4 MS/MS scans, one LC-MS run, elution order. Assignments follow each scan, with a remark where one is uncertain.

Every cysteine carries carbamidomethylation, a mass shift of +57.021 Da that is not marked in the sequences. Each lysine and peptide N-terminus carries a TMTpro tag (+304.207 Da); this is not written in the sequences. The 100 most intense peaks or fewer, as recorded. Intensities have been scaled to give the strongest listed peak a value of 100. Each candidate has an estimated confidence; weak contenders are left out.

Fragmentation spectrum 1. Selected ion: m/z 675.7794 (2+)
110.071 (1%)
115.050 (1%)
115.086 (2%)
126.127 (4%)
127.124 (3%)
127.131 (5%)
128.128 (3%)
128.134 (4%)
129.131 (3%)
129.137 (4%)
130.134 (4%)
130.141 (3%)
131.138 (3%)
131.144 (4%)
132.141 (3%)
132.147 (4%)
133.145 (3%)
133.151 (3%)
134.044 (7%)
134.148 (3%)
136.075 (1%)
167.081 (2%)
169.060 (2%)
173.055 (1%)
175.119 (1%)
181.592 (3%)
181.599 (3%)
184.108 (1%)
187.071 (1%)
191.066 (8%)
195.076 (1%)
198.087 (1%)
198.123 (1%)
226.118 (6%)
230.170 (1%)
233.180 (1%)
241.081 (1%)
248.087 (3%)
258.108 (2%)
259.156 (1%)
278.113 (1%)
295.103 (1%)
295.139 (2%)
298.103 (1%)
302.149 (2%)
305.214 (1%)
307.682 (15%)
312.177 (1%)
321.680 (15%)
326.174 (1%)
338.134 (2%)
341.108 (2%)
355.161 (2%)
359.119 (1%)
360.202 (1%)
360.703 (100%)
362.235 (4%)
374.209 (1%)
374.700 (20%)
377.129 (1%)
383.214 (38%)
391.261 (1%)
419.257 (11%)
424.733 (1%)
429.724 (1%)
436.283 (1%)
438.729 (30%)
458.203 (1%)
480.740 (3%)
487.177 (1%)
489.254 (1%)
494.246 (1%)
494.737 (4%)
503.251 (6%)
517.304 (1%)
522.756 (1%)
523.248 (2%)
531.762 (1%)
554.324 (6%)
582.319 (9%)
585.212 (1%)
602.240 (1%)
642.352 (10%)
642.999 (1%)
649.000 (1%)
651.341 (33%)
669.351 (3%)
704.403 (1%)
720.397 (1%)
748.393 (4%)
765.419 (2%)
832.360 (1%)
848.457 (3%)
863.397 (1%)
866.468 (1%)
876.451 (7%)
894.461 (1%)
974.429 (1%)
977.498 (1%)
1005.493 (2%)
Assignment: GGYS[Phospho]PQEGGD
Confidence in the match: almost certain
Matched peaks: 651.341: b4-H3PO4+; 419.257: b2+; 582.319: b3+; 191.066: y2+; 876.451: b6-H3PO4+; 554.324: a3+; 127.131: reporter ion; 748.393: b5-H3PO4+; 130.134: reporter ion; 129.137: reporter ion; 362.235: b1+; 132.147: reporter ion; 131.144: reporter ion; 128.134: reporter ion; 126.127: reporter ion; 134.148: reporter ion; 133.145: reporter ion; 132.141: reporter ion; 133.151: reporter ion; 129.131: reporter ion; 248.087: y3+; 130.141: reporter ion; 127.124: reporter ion; 131.138: reporter ion; 128.128: reporter ion; 355.161: int(PQE); 1005.493: b7-H3PO4+; 602.240: y6+; 305.214: intact tag; 359.119: y4-H2O+; 377.129: y4+; 974.429: b6+; 173.055: y2-H2O+; 391.261: a2+; 136.075: imm(Y); 487.177: y5-H2O+; 585.212: y6-NH3+

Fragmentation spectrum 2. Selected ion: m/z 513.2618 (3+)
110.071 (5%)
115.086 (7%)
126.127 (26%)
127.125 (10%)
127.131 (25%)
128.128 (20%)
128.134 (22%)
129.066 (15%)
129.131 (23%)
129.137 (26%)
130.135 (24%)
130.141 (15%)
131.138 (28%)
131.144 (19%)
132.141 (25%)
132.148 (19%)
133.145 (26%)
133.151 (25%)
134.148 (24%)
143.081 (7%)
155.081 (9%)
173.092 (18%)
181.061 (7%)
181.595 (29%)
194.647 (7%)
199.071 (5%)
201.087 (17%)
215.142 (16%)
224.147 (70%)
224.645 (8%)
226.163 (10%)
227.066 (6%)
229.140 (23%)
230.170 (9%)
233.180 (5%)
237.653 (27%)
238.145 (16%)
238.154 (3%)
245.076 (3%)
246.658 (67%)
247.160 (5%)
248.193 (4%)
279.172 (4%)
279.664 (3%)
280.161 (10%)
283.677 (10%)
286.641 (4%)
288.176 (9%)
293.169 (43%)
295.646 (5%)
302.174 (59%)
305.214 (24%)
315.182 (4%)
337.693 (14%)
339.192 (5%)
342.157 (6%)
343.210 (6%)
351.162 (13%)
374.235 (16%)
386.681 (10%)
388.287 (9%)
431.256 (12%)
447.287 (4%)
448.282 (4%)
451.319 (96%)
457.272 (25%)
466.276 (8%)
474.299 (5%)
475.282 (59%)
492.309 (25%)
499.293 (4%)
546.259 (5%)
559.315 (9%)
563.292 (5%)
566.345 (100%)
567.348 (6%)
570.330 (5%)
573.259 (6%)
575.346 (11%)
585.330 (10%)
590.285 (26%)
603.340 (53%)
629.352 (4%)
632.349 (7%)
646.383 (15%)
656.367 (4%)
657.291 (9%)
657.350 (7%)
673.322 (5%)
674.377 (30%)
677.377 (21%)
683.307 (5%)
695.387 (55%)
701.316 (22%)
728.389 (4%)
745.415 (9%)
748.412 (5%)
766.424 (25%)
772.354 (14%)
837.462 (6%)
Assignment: AAQDT[Phospho]TDK
Confidence in the match: more likely than not
Alternatives: AAQDTT[Phospho]DK (less likely)
Matched peaks under the best match: 566.345: y2+; 451.319: y1+; 131.138: reporter ion; 129.137: reporter ion; 126.127: reporter ion; 133.145: reporter ion; 127.131: reporter ion; 133.151: reporter ion; 132.141: reporter ion; 134.148: reporter ion; 130.135: reporter ion; 305.214: intact tag; 129.131: reporter ion; 128.134: reporter ion; 128.128: reporter ion; 131.144: reporter ion; 132.148: reporter ion; 130.141: reporter ion; 575.346: b3+; 127.125: reporter ion; 226.163: y1++; 283.677: y2++; 567.348: y2+ M+1; 573.259: y7-NH3++; 447.287: b2+

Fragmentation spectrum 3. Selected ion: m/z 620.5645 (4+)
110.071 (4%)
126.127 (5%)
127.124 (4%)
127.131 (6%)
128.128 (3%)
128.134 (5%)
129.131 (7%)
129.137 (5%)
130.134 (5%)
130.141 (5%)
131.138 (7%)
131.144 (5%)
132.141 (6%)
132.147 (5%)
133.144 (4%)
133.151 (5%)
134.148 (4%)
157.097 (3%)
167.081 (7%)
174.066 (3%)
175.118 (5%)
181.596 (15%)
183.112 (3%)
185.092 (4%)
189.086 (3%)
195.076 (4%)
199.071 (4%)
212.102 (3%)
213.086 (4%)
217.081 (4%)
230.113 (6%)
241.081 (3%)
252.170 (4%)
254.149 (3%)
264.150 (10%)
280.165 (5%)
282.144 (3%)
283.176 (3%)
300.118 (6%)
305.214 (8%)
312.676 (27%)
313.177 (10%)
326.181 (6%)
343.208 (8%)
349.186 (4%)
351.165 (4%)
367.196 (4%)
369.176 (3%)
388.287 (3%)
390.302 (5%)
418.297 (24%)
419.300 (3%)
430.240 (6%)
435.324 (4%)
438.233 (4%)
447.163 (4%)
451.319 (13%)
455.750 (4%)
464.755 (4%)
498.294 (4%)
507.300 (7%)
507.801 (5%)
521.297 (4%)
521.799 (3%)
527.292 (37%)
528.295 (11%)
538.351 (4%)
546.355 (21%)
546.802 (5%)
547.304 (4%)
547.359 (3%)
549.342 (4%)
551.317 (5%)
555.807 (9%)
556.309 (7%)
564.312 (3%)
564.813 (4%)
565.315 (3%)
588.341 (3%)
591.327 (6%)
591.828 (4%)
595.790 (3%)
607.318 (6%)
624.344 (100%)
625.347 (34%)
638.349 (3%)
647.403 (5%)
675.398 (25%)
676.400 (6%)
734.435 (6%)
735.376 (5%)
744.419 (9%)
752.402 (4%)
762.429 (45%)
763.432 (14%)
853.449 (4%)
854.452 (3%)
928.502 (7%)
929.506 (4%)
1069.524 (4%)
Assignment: LQESPS[Phospho]LSALSETQPPSPAR
Confidence in the match: highly likely
Matched peaks: 624.344: y6+; 762.429: b4+; 527.292: y5+; 625.347: y6+ M+1; 312.676: y6++; 675.398: b3+; 418.297: b1+; 546.355: b2+; 763.432: b4+ M+1; 528.295: y5+ M+1; 313.177: y6++ M+1; 264.150: y5++; 744.419: b4-H2O+; 305.214: intact tag; 343.208: y3+; 131.138: reporter ion; 928.502: b6-H3PO4+; 129.131: reporter ion; 167.081: int(SP-H2O); 734.435: a4+; 127.131: reporter ion; 230.113: int(TQ); 676.400: b3+ M+1; 430.240: y4+; 607.318: y6-NH3+; 326.181: y3-NH3+; 132.141: reporter ion; 126.127: reporter ion; 132.147: reporter ion; 133.151: reporter ion; 128.134: reporter ion; 129.137: reporter ion; 175.118: y1+; 131.144: reporter ion; 647.403: a3+; 390.302: a1+; 130.141: reporter ion; 735.376: y7-NH3+; 130.134: reporter ion; 1069.524: y10+; 217.081: int(ES); 929.506: b6-H3PO4+ M+1; 185.092: int(SP); 752.402: y7+; 853.449: y8+; 134.148: reporter ion; 127.124: reporter ion; 199.071: int(ES-H2O); 133.144: reporter ion; 547.359: b2+ M+1; 189.086: int(ES-CO); 282.144: int(PPS); 128.128: reporter ion; 419.300: b1+ M+1; 212.102: int(TQ-H2O); 157.097: int(SP-CO); 854.452: y8+ M+1

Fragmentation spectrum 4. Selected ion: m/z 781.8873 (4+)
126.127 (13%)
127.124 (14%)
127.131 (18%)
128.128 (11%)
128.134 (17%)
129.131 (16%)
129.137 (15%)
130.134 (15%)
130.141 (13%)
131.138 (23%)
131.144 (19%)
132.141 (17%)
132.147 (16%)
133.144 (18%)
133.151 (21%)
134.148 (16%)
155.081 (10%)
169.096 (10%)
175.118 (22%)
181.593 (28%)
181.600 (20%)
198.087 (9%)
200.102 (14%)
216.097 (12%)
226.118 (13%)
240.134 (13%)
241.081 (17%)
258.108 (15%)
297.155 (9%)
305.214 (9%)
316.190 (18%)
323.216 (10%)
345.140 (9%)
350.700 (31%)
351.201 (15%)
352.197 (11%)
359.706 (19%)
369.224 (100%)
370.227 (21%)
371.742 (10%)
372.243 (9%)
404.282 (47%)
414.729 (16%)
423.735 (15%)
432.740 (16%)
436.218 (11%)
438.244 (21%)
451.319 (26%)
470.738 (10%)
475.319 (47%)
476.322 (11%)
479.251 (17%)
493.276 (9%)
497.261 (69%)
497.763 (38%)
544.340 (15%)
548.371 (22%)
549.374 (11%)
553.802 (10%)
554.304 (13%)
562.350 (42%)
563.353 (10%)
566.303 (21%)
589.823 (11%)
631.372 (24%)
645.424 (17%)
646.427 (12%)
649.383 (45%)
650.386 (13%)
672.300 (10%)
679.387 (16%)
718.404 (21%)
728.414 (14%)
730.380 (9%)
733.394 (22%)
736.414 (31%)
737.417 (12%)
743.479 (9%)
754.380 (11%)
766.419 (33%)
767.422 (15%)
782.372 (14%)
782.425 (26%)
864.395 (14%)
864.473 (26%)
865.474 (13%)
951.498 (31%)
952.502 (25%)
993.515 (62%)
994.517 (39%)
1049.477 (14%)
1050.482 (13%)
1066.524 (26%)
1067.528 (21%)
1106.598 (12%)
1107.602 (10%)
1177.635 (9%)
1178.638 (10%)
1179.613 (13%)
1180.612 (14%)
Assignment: VASSSQELAQVGPAAM[Oxidation]LN[Deamidated]GQSLQS[Phospho]PPR
Confidence in the match: highly likely
Matched peaks: 369.224: y3+; 993.515: b7+; 404.282: b1+; 475.319: b2+; 649.383: b4+; 562.350: b3+; 994.517: b7+ M+1; 766.419: y7-H3PO4+; 736.414: b5+; 951.498: y9-H3PO4+; 864.473: b6+; 952.502: y9-H3PO4+ M+1; 631.372: b4-H2O+; 131.138: reporter ion; 175.118: y1+; 370.227: y3+ M+1; 566.303: y5-H3PO4+; 133.151: reporter ion; 438.244: y4-H3PO4+; 718.404: b5-H2O+; 131.144: reporter ion; 127.131: reporter ion; 133.144: reporter ion; 128.134: reporter ion; 132.141: reporter ion; 134.148: reporter ion; 679.387: y6-H3PO4+; 132.147: reporter ion; 129.131: reporter ion; 544.340: b3-H2O+; 258.108: int(QE); 130.134: reporter ion; 129.137: reporter ion; 767.422: y7-H3PO4+ M+1; 864.395: y7+; 1049.477: y9+; 200.102: int(AQ); 1180.612: y11-H3PO4+ M+1; 127.124: reporter ion; 226.118: int(GPA); 130.141: reporter ion; 1179.613: y11-H3PO4+; 865.474: b6+ M+1; 126.127: reporter ion; 240.134: int(PAA); 1050.482: y9+ M+1; 650.386: b4+ M+1; 737.417: b5+ M+1; 1106.598: b8+; 216.097: int(SQ); 128.128: reporter ion; 352.197: y3-NH3+; 476.322: b2+ M+1; 1178.638: b9+ M+1; 563.353: b3+ M+1; 1107.602: b8+ M+1; 169.096: int(PA); 155.081: int(GP); 1177.635: b9+; 297.155: int(GPAA); 345.140: int(SQE); 305.214: intact tag; 198.087: int(SQ-H2O)

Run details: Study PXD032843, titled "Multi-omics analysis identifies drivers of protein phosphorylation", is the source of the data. The sample was prepared from Mus musculus. Sample conditions: strain: Collaborative Cross strains (mixed in multiplex); material: heart; treatment: fasted 6 hours; extract: Fe-NTA phosphopeptide enrichment; multiplexed samples: male and female mice of 58 Collaborative Cross strains plus pooled reference. Digestion: trypsin. Fragmentation was done with HCD.